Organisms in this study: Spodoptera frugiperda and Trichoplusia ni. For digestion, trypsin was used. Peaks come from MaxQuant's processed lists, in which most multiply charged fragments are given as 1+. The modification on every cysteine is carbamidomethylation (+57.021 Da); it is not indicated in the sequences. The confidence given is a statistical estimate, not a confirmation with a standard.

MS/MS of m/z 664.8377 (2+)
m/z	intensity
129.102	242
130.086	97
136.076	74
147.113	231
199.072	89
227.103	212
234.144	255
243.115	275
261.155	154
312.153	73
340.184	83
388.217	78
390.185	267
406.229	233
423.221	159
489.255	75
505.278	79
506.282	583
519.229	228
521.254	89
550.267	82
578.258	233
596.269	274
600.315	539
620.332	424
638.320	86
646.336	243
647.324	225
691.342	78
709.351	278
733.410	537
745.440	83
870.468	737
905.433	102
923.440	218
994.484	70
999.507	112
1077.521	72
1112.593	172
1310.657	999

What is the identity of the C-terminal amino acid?
Lysine, K.

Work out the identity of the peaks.
  147.113 y1 +K
  234.144 y2 +S
  406.229 y4 +AT
  521.254 y5 +D
  620.332 y6 +V
  733.410 y7 +I
  870.468 y8 +H
  999.507 y9 +E
  1112.593 y10 +L
  600.315 y11²⁺ +S
  596.269 b5
  709.351 b6 +I
  923.440 b8 +VD
  994.484 b9 +A
  129.102 y1-H2O
  130.086 y1-NH3
  388.217 y4-H2O
  199.072 b2-H2O
  312.153 b3-H2O
  578.258 b5-H2O
  691.342 b6-H2O
  905.433 b8-H2O
  1077.521 b10-H2O

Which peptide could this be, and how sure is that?
ESLEHIVDATSK
Posterior probability: 0.99
Lower-ranked matches: none found